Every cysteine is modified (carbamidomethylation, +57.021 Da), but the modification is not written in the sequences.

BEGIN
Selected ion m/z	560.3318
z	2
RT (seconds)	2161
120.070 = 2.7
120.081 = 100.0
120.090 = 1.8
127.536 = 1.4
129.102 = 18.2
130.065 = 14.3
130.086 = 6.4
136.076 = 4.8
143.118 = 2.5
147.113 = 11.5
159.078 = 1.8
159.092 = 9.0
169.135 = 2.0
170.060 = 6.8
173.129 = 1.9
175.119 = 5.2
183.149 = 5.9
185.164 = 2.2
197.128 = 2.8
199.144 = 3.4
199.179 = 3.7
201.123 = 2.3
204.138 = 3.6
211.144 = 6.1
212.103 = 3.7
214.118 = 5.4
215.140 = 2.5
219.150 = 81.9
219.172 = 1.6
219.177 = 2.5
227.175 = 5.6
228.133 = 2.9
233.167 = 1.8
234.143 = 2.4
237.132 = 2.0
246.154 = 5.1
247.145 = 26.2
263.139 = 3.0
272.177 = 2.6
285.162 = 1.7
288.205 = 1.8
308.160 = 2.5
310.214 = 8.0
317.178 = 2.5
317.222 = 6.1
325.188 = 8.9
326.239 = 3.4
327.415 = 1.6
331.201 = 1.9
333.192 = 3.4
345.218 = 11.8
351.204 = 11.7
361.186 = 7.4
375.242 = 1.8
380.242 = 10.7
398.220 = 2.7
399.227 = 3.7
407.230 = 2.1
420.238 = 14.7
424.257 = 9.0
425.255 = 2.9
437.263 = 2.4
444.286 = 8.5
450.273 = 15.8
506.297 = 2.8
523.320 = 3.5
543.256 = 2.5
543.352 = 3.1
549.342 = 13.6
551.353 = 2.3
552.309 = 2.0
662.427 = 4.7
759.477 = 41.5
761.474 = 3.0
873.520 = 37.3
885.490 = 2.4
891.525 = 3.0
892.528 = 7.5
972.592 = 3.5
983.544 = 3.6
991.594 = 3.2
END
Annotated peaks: 147.113 = y1 +K | 351.204 = y3 +GF | 450.273 = y4 +V | 549.342 = y5 +V | 662.427 = y6 +I | 759.477 = y7 +P | 380.242 = y7(2+) | 873.520 = y8 +N | 437.263 = y8(2+) | 972.592 = y9 +V | 247.145 = b2 +FV | 361.186 = b3 +N | 129.102 = y1-18 | 130.086 = y1-17 | 219.150 = a2 | 333.192 = a3 | 183.149 = internal PI-28 | 199.144 = internal VV | 211.144 = internal PI | 212.103 = internal NP | 214.118 = internal VN | 310.214 = internal PIV | 325.188 = internal NPI | 424.257 = internal VNPI | 120.081 = imm(F)
Ranked matches: {"FVNPIVVGFK": "99%"}
PTMs: none
Calculated monoisotopic mass: 1118.6488 Da
Cleavages seen: 8 of 9
Observed mass: 1118.649 Da
Order not shown by the fragments: G8-F9

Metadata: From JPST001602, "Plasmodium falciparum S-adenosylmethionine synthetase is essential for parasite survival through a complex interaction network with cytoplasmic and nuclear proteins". Conditions of this sample: organism: Plasmodium falciparum; strain: NF54; extract: streptavidin pull-down of biotinylated proteins; method: nanoLC-MS/MS Orbitrap Exploris 480 DDA positive mode. Digestion was done with trypsin. Spectra were acquired by HCD fragmentation.